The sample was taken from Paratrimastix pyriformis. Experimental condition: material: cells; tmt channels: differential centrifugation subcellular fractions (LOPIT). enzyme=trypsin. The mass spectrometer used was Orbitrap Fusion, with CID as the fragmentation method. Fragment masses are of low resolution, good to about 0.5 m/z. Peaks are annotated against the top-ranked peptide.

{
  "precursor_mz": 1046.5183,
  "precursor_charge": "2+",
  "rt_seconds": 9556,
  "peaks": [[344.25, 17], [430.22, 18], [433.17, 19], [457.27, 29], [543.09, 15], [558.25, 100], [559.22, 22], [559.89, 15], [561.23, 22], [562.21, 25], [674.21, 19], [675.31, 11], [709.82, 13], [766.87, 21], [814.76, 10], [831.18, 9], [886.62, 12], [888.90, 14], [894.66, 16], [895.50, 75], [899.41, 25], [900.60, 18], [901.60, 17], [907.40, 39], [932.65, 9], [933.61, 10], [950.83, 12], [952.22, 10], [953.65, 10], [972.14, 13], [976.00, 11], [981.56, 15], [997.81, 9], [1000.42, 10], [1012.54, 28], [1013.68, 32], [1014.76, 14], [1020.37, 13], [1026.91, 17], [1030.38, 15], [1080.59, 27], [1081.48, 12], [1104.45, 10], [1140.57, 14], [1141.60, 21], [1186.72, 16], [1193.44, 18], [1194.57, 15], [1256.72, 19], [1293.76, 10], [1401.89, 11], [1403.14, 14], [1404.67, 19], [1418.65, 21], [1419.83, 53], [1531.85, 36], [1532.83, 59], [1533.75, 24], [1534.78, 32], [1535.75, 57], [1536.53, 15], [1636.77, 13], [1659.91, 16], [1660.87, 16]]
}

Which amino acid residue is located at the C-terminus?
Residue: leucine or isoleucine (L/I).

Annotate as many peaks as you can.
433.17: y4, 561.23: y5 +Q, 674.21: y6 +L, 1080.59: y9 +QDY, 1193.44: y10 +I, 1534.78: y13 +PDE, 344.25: b1 +[TMT6plex]-N, 457.27: b2 +L, 558.25: b3 +T, 899.41: b6 +PDE, 1012.54: b7 +I, 1140.57: b8 +Q, 1418.65: b10 +DY, 1531.85: b11 +L, 1659.91: b12 +Q, 559.22: b3 M+1, 900.60: b6 M+1, 1081.48: y9 M+1, 1194.57: y10 M+1, 1660.87: b12 M+1

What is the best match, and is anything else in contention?
[TMT6plex]-NLTPDEIQDYLQEGDI (confidence 0.99)

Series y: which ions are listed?
y4, y5, y6, y9, y10 and y13.

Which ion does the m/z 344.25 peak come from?
The ion observed at m/z 344.25 is b1. It represents the first residue (N), charge 1+.